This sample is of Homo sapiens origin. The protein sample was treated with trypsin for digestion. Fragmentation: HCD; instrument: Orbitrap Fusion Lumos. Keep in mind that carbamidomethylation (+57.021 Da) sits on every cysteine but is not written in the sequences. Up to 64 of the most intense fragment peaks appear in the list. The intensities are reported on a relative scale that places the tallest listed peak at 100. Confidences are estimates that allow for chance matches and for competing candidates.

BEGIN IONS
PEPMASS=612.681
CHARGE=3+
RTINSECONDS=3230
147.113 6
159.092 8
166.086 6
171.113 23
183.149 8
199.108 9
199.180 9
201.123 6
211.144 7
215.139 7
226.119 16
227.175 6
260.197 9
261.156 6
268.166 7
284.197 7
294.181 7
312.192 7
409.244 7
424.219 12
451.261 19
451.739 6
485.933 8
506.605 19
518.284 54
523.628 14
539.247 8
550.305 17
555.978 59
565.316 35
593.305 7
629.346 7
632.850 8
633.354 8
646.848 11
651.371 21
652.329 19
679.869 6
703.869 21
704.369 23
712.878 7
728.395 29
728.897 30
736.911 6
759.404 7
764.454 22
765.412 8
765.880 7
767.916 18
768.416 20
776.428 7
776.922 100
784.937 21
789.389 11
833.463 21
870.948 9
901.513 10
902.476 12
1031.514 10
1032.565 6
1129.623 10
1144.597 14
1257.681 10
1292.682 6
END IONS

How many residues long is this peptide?
Its length is 16 residues.

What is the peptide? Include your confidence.
GLPPTLLELHLDYNKI
Est. probability: 99%

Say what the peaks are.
{"b2": 171.113, "y2": 260.197, "b3": 268.166, "y7++": 451.739, "y13+++": 523.628, "y14+++": 555.978, "y10++": 629.346, "y5": 652.329, "y6": 765.412, "y13-NH3++": 776.428, "y13++": 784.937, "y14++": 833.463, "y7": 902.476, "y9": 1144.597, "y10": 1257.681}